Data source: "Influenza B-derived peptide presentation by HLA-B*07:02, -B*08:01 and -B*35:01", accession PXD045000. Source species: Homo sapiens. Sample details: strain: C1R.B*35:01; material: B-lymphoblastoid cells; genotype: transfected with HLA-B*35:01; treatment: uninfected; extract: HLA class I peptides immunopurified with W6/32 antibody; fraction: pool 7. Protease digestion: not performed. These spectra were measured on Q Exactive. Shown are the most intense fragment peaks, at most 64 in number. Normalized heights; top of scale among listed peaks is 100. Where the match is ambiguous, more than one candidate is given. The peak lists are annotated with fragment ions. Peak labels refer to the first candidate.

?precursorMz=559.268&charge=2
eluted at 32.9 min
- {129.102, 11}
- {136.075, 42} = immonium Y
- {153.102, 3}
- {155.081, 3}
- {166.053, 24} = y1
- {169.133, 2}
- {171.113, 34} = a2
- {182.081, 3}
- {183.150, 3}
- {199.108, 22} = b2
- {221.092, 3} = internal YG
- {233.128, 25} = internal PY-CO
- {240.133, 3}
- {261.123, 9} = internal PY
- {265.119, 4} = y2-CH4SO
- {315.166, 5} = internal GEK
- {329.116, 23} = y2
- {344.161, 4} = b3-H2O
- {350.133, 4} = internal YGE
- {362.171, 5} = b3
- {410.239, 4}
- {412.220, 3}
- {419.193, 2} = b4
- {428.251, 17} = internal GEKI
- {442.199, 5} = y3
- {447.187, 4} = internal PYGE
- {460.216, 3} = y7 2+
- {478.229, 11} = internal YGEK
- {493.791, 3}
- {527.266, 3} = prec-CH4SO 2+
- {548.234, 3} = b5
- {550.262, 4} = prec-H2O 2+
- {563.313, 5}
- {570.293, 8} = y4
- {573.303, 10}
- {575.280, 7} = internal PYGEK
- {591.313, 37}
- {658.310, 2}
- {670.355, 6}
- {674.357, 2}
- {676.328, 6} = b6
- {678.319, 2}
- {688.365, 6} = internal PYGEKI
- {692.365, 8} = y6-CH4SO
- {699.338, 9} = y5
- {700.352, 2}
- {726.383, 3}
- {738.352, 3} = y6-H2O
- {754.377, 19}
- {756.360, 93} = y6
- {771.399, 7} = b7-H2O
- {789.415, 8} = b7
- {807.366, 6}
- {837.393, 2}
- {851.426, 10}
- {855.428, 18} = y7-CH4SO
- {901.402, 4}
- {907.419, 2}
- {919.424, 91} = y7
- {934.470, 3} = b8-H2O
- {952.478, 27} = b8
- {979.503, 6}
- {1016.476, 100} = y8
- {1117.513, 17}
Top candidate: TPYGEKIYM(+15.99)
Confidence: near certain
Mods: oxidation on M9
Monoisotopic mass: 1116.5161 Da
Precursor neutral mass: 1116.521 Da